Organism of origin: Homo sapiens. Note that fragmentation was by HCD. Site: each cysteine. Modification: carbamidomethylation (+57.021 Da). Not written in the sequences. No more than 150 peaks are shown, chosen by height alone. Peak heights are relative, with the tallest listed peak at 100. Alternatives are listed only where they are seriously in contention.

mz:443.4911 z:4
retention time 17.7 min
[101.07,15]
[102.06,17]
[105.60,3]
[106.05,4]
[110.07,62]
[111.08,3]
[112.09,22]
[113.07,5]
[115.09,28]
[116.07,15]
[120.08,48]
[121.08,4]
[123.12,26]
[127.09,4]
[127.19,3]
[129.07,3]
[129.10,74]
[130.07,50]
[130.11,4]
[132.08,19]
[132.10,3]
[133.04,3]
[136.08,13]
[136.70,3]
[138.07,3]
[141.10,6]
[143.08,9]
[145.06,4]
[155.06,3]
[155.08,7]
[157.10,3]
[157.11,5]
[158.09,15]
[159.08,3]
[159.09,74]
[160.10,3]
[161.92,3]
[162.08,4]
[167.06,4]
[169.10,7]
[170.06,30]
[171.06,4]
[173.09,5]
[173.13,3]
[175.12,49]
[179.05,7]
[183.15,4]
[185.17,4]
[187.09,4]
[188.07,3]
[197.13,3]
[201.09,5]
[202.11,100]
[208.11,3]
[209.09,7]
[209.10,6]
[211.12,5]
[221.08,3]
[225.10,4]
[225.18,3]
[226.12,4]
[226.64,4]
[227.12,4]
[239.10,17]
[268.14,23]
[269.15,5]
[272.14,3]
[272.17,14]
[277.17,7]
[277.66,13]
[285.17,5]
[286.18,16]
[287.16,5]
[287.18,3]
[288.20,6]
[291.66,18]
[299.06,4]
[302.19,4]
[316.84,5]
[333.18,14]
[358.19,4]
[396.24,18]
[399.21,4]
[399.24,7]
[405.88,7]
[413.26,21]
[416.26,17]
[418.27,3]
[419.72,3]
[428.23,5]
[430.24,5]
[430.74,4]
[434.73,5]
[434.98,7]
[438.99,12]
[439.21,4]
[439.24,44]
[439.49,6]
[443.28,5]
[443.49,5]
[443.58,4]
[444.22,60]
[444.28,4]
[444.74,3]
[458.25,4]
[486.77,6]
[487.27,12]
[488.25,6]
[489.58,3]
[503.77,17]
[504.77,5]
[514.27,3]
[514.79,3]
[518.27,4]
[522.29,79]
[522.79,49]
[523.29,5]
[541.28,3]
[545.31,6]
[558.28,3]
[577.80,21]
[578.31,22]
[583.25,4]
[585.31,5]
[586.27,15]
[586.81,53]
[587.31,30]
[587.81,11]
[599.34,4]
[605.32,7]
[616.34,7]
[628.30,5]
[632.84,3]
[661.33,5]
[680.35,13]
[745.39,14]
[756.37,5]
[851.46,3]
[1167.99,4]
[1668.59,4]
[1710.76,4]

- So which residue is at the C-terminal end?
  Arginine, symbol R.

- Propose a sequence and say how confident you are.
  QRKWEAAREAEQLR
Estimated confidence: confident, 99%

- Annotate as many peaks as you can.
  101.07,a1+
102.06,Imm-E
112.09,Imm-R-NH3
157.11,y1-H2O+
158.09,y1-NH3+
159.09,Imm-W
160.10,Imm-W isotope
175.12,y1+
268.14,b2-NH3+
285.17,b2+
288.20,y2+
291.66,b4-NH3++
396.24,b3-NH3+
399.24,y3-NH3+
413.26,b3+
416.26,y3+
428.23,internal-EAAR
438.99,p-H2O++++
439.24,p-NH3++++
439.49,p-NH3++++ isotope
443.49,p++++
444.22,internal-KWE
486.77,y8++
522.29,y9++
522.79,y9++ isotope
523.29,y9++ 2nd isotope
545.31,y4+
577.80,y10-H2O++
578.31,b9++
586.81,y10++
587.31,y10++ isotope
587.81,y10++ 2nd isotope
599.34,b4+
605.32,b10-NH3++
616.34,y5+
745.39,y6+

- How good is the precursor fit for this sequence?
  Theory gives m/z 443.4894; the error is then +3.8 ppm.

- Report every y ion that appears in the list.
  y1, y2, y3, y4, y5, y6, y8, y9 and y10.

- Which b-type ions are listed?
  b2, b3, b4 and b9.